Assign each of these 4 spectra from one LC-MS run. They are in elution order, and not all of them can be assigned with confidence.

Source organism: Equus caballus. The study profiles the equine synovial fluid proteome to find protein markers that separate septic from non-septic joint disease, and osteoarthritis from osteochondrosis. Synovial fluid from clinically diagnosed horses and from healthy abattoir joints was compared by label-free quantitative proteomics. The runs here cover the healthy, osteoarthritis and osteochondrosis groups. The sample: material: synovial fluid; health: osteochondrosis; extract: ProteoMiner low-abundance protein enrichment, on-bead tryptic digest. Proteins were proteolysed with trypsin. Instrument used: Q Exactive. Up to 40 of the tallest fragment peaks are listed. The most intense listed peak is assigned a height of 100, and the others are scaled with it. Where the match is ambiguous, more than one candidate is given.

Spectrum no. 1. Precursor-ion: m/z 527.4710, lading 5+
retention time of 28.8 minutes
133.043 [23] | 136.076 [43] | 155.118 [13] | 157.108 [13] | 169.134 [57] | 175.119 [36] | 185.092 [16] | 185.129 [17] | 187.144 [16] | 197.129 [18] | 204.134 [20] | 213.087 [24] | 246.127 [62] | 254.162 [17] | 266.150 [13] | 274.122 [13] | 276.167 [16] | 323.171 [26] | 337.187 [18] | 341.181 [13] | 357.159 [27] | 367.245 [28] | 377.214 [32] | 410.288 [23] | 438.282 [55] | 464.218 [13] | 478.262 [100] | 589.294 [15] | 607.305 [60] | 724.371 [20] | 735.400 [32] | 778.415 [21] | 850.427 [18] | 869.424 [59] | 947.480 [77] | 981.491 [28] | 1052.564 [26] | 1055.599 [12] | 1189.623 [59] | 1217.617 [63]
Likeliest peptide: RPIAFSDH(cam)VHPVC(cam)LPDKETTTR, probability 60%; or RPIAFSDHVH(cam)PVC(cam)LPDKETTTR, probability 5%; or RPIAFSD(cam)HVHPVC(cam)LPDKETTTR, probability 5%; or anything else, probability 30%
The fragments leave the site open.
Annotated peaks (best match):
- Imm-C(cam), 133.043
- y1-H2O, 157.108
- internal PV-CO, 169.134
- y1, 175.119
- internal PD-CO, 185.092
- internal IA, 185.129
- internal PV, 197.129
- internal PD, 213.087
- internal C(cam)L-CO, 246.127
- b2, 254.162
- internal C(cam)L, 274.122
- y2, 276.167
- internal PDK, 341.181
- internal PVC(cam), 357.159
- b3, 367.245
- y3, 377.214
- a4, 410.288
- b4, 438.282
- y4, 478.262
- y5-H2O, 589.294
- y5, 607.305
- y6, 735.400
- y7, 850.427
- y8, 947.480
- b8, 981.491
- a10, 1189.623
- b10, 1217.617

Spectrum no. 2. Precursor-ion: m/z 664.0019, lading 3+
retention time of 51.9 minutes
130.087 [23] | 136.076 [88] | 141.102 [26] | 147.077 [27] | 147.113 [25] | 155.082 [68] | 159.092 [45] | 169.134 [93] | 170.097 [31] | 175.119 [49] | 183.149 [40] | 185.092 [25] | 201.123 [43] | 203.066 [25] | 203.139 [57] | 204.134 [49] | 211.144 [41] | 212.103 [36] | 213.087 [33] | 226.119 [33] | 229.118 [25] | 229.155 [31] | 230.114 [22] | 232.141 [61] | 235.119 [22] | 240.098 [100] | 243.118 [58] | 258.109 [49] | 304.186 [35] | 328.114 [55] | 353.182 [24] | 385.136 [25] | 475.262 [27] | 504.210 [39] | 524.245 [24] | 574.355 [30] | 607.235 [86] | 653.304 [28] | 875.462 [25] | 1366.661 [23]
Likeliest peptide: EQLGPVTQDFWDK(cam)LEK, probability 20%; or EQLGPVTQDFWDKLE(cam)K, probability 20%; or anything else, probability 60%
The fragments leave the site open.
Annotated peaks (best match):
- y1-NH3, 130.087
- y1, 147.113
- Imm-W, 159.092
- a2, 230.114
- b2-H2O, 240.098
- b2, 258.109
- b3-H2O, 353.182
- y4, 574.355
- y6, 875.462
- y10, 1366.661

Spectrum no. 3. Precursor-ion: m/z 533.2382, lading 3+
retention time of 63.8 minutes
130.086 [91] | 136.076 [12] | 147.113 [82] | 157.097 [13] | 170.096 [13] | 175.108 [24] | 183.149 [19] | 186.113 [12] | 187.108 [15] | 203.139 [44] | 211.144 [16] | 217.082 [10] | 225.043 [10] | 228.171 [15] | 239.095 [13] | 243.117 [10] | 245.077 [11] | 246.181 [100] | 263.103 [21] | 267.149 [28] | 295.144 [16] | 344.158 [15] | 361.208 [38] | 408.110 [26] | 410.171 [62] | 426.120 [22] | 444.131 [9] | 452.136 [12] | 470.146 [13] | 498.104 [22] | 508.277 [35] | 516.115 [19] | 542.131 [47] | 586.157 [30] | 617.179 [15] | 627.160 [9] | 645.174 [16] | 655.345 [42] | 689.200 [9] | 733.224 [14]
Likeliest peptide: TTDEDFPLFFDVK with an aluminium ion in place of three protons (+23.958 Da); the site is not settled, probability 90%
From protein: Prothrombin (F2, F7BFJ1)
Annotated peaks:
- y1-NH3, 130.086
- y1, 147.113
- a2, 175.108
- internal PL-CO, 183.149
- internal PL, 211.144
- internal ED-CO, 217.082
- y2-H2O, 228.171
- internal ED, 245.077
- y2, 246.181
- internal DF, 263.103
- internal FF-CO, 267.149
- internal FF, 295.144
- y3, 361.208
- internal FFD, 410.171
- y4, 508.277
- b5, 586.157
- y5, 655.345
- b6, 733.224

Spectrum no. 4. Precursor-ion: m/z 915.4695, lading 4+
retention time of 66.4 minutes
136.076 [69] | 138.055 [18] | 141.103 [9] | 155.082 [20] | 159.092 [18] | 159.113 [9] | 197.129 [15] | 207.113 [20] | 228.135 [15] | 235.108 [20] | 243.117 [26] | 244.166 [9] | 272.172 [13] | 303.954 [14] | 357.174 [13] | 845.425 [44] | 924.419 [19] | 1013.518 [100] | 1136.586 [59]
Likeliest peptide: AYANDKFNPNEQVEGVVVTLVNLEPAPGFSANPR via the M+2 peak, probability 55%; or anything else, probability 45%
Annotated peaks:
- Imm-Y, 136.076
- internal PG, 155.082
- a2, 207.113
- internal QV, 228.135
- b2, 235.108
- y2, 272.172
- internal EQV, 357.174
- y8, 845.425
- b8, 924.419
- y10, 1013.518